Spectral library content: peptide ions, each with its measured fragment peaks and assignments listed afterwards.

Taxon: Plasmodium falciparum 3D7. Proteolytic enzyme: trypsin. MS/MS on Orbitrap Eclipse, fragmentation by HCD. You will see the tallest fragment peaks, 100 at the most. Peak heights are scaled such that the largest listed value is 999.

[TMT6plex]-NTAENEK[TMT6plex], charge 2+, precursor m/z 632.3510
112.051, int 16
122.950, int 12
136.062, int 14
159.133, int 12
173.092, int 11 <TA internal>
173.149, int 56
175.156, int 37
176.160, int 53
181.579, int 79
181.585, int 28
186.153, int 58
188.160, int 93
229.167, int 11
230.170, int 999 <cleaved tag>
247.197, int 36
248.181, int 21
273.212, int 32
288.203, int 32
299.192, int 13
313.244, int 24
316.218, int 121 <a(1)>
331.254, int 17
344.213, int 346 <b(1)>
345.197, int 12
362.224, int 16
373.240, int 14
376.276, int 311 <y(1)>
401.235, int 47
417.266, int 149 <a(2)>
427.250, int 24 <b(2)-H2O>
444.277, int 14
445.261, int 249 <b(2)>
472.272, int 38
487.308, int 35 <y(2)-H2O>
488.303, int 60 <a(3)>
498.288, int 31 <b(3)-H2O>
499.272, int 12 <b(3)-NH3>
505.319, int 118 <y(2)>
516.298, int 184 <b(3)>
542.326, int 15
551.332, int 70
560.336, int 43
583.337, int 21
600.320, int 12
601.825, int 19
602.335, int 32 <y(3)-NH3>
610.338, int 79
614.833, int 16
615.365, int 11
617.345, int 57 <a(4)>
619.362, int 230 <y(3)>
623.346, int 98 <p-H2O²⁺>
623.838, int 219 <p-NH3²⁺>
628.315, int 13 <b(4)-NH3>
645.341, int 286 <b(4)>
662.367, int 28
714.361, int 12
730.393, int 27 <y(4)-H2O>
731.386, int 42 <a(5)>
742.358, int 14 <b(5)-NH3>
748.404, int 175 <y(4)>
759.383, int 163 <b(5)>
760.369, int 22
763.365, int 16
819.441, int 181 <y(5)>
860.431, int 78 <a(6)>
871.403, int 11 <b(6)-NH3>
876.465, int 11
888.426, int 175 <b(6)>
889.414, int 36
902.478, int 26 <y(6)-H2O>
903.465, int 14 <y(6)-NH3>
905.451, int 29
906.436, int 139
920.488, int 208 <y(6)>
930.476, int 15
947.443, int 12
949.442, int 19
953.462, int 17
955.459, int 13
990.508, int 12
1000.477, int 17
1016.519, int 15
1017.505, int 59
1034.531, int 191
1061.546, int 13
1062.542, int 17
1064.549, int 13
1070.533, int 12
1071.527, int 16
1073.537, int 17
1076.541, int 19
1087.557, int 32
1088.546, int 107
1089.544, int 137
1091.554, int 115
1105.569, int 329
1106.568, int 545
1108.578, int 376
1109.482, int 12
Reliability: 99%

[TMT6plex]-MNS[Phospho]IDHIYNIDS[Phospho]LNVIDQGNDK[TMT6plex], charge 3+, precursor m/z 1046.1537
110.071, int 413 <Imm-H>
136.076, int 66 <Imm-Y>
173.149, int 42
181.581, int 123
186.124, int 48 <NV-CO internal>
186.153, int 45
188.159, int 46
200.139, int 47 <NI-CO internal>
214.119, int 40 <NV internal>
223.155, int 51
225.098, int 72 <DH-CO internal>
228.134, int 46 <NI internal>
229.167, int 40
230.170, int 999 <cleaved tag>
236.067, int 41
253.093, int 48 <DH internal>
270.145, int 66
278.114, int 108 <YN internal>
298.140, int 58
313.244, int 66
330.270, int 38
333.216, int 46 <a(1)>
345.197, int 35
346.176, int 33
361.211, int 93 <b(1)>
366.177, int 53 <IDH internal>
376.276, int 670 <y(1)>
391.198, int 54 <IYN internal>
412.183, int 124
432.223, int 58
441.228, int 306
446.221, int 60
450.234, int 38
455.226, int 717 <b(6)-H3PO4²⁺>
459.240, int 61
464.231, int 114
475.254, int 125 <b(2)>
488.765, int 34
490.217, int 234
491.302, int 116 <y(2)>
495.209, int 34 <b(6)-H2O²⁺>
497.771, int 107
504.214, int 374 <b(6)²⁺>
511.251, int 41
511.768, int 142 <b(7)-H3PO4²⁺>
520.774, int 47
544.275, int 250 <b(3)-H3PO4>
544.328, int 43
546.759, int 114
560.756, int 104 <b(7)²⁺>
562.285, int 35
572.324, int 42
593.299, int 92 <b(8)-H3PO4²⁺>
605.345, int 105 <y(3)>
629.363, int 83
636.324, int 35
642.289, int 61 <b(8)²⁺>
650.321, int 192 <b(9)-H3PO4²⁺>
657.359, int 215 <b(4)-H3PO4>
659.327, int 55
662.367, int 329 <y(4)>
673.372, int 85
674.385, int 75
675.370, int 34
692.395, int 42
699.309, int 132 <b(9)²⁺>
706.863, int 81 <b(10)-H3PO4²⁺>
755.854, int 38 <b(10)²⁺>
764.376, int 46 <b(11)-H3PO4²⁺>
772.386, int 724 <b(5)-H3PO4>
786.455, int 67
790.390, int 118
790.427, int 150 <y(5)>
798.887, int 47
841.431, int 34
847.876, int 43 <b(12)-H3PO4²⁺>
870.362, int 232 <b(5)>
881.448, int 104
888.427, int 47 <y(6)-NH3>
891.433, int 54
899.459, int 35
903.938, int 43
905.451, int 427 <y(6)>
909.444, int 357 <b(6)-H3PO4>
912.449, int 59
915.436, int 34
927.454, int 103 <y(14)²⁺>
979.426, int 39 <a(6)>
994.533, int 110
1007.420, int 130 <b(6)>
1018.535, int 318 <y(7)>
1022.527, int 150 <b(7)-H3PO4>
1028.520, int 49
1040.537, int 39
1117.603, int 96 <y(8)>
1120.505, int 50 <b(7)>
1185.591, int 68 <b(8)-H3PO4>
1231.646, int 101 <y(9)>
1299.632, int 66 <b(9)-H3PO4>
1528.772, int 47 <y(12)-H3PO4>
Reliability: 99%

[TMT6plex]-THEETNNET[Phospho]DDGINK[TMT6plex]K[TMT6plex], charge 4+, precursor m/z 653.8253
110.071, int 141 <Imm-H>
156.123, int 40
173.150, int 130
176.160, int 49
181.582, int 77
195.076, int 47
199.071, int 41
213.087, int 51
216.098, int 69 <TN internal>
220.644, int 503
230.170, int 746 <cleaved tag>
234.642, int 288 <b(2)²⁺>
241.082, int 64 <EE-H2O internal>
259.092, int 41 <EE internal>
267.109, int 57 <HE internal>
285.166, int 170
287.192, int 63
299.163, int 592 <b(3)²⁺>
303.223, int 112 <a(1)>
313.207, int 55
313.244, int 41
314.098, int 47
331.218, int 402 <b(1)>
340.682, int 70
349.687, int 157
354.679, int 60 <b(4)-H2O²⁺>
363.685, int 554 <b(4)²⁺>
367.271, int 123 <y(2)²⁺>
376.276, int 302 <y(1)>
391.206, int 56
392.195, int 42
396.198, int 62
405.203, int 340 <b(5)-H2O²⁺>
407.119, int 41
414.209, int 187 <b(5)²⁺>
415.779, int 51 <y(3)-NH3²⁺>
424.251, int 79
424.292, int 487 <y(3)²⁺>
439.714, int 52
440.282, int 258 <a(2)>
450.266, int 103 <b(2)-H2O>
462.225, int 103 <b(6)-H2O²⁺>
468.277, int 997 <b(2)>
471.230, int 157 <b(6)²⁺>
480.834, int 109 <y(4)²⁺>
505.741, int 51
508.270, int 45
509.345, int 999 <y(5)²⁺>
510.733, int 39
513.941, int 40
519.739, int 124 <b(7)-NH3²⁺>
528.251, int 64 <b(7)²⁺>
549.340, int 42
557.853, int 47 <y(6)-H2O²⁺>
566.858, int 519 <y(6)²⁺>
569.324, int 136 <a(3)>
579.416, int 48
597.319, int 475 <b(3)>
607.354, int 53
615.366, int 44 <y(7)-H2O²⁺>
615.864, int 44 <y(7)-NH3²⁺>
621.070, int 56
624.371, int 357 <y(7)²⁺>
637.361, int 70
656.884, int 54
665.890, int 445 <y(8)-H3PO4²⁺>
670.883, int 44
679.887, int 40
692.459, int 77
693.459, int 89
698.366, int 135 <a(4)>
721.406, int 137
726.361, int 358 <b(4)>
730.411, int 148 <y(9)-H3PO4²⁺>
735.403, int 53
778.922, int 60
787.432, int 77 <y(10)-H3PO4²⁺>
787.933, int 87 <y(10)-H3PO4²⁺ isotope>
799.414, int 52 <a(5)>
809.399, int 78 <b(5)-H2O>
827.410, int 111 <b(5)>
835.941, int 73
844.443, int 58
847.575, int 94 <y(3)>
860.555, int 104
862.564, int 142
863.564, int 189
923.442, int 41 <b(6)-H2O>
941.451, int 176 <b(6)>
975.583, int 45
977.590, int 81
978.591, int 90
1038.469, int 39 <b(7)-NH3>
1055.493, int 43 <b(7)>
1092.617, int 50
1093.616, int 73
1174.647, int 46
1175.654, int 67
1176.654, int 87
1287.683, int 48
Reliability: 99%

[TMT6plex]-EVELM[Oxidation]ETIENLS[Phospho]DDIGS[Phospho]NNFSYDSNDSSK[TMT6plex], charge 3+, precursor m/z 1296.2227
110.071, int 39
120.081, int 78 <Imm-F>
136.076, int 105 <Imm-Y>
173.149, int 82
175.156, int 37
176.160, int 41
181.579, int 212
181.586, int 69
184.072, int 47
186.153, int 50
187.144, int 35
188.159, int 59
195.076, int 36
196.072, int 33
201.123, int 33 <VE-CO internal>
212.066, int 34
213.087, int 40
213.098, int 39
229.118, int 40 <VE internal>
230.170, int 999 <cleaved tag>
241.093, int 80
243.134, int 41 <EL internal>
248.181, int 38
262.118, int 37 <NF internal>
277.085, int 40 <M[Oxidation]E internal>
281.088, int 38 <LS[Phospho] internal>
282.072, int 41
293.088, int 31
297.155, int 51
298.115, int 35
300.082, int 76
313.243, int 45
327.141, int 35
328.077, int 36
331.218, int 140 <a(1)>
338.110, int 73 <IGS[Phospho] internal>
355.136, int 126
359.213, int 445 <b(1)>
360.122, int 43
366.130, int 37 <SYD internal>
376.276, int 407 <y(1)>
376.292, int 31
395.156, int 41
413.167, int 100
424.225, int 56
430.286, int 125 <a(2)>
440.156, int 59
445.297, int 38 <y(2)-H2O>
449.167, int 34
457.182, int 51
458.281, int 313 <b(2)>
463.308, int 290 <y(2)>
468.151, int 43
474.209, int 31
485.177, int 41
498.265, int 64
502.205, int 43
506.188, int 53
527.209, int 45
530.264, int 34
550.339, int 656 <y(3)>
559.329, int 134 <a(3)>
587.324, int 893 <b(3)>
621.216, int 68
638.242, int 48
647.354, int 32 <y(4)-H2O>
665.366, int 210 <y(4)>
672.413, int 125 <a(4)>
700.407, int 658 <b(4)>
779.409, int 119 <y(5)>
783.444, int 285 <b(5)-CH4SO>
847.442, int 129 <b(5)>
866.441, int 363 <y(6)>
884.490, int 39
912.486, int 272 <b(6)-CH4SO>
963.456, int 55 <y(7)-H2O>
969.506, int 72
976.485, int 167 <b(6)>
981.467, int 253 <y(7)>
985.540, int 63
995.523, int 161
1013.533, int 220 <b(7)-CH4SO>
1033.508, int 33
1059.521, int 118 <b(7)-H2O>
1077.533, int 161 <b(7)>
1108.606, int 73
1126.621, int 35 <b(8)-CH4SO>
1127.618, int 37 <b(8)-CH4SO isotope>
1144.531, int 100 <y(8)>
1145.534, int 110 <y(8) isotope>
1172.602, int 46 <b(8)-H2O>
1190.619, int 32 <b(8)>
1191.617, int 43 <b(8) isotope>
1213.551, int 52 <y(9)-H2O>
1231.562, int 212 <y(9)>
1255.661, int 90 <b(9)-CH4SO>
1320.662, int 62
1370.703, int 35
1378.626, int 39 <y(10)>
1379.631, int 53 <y(10) isotope>
Reliability: 90%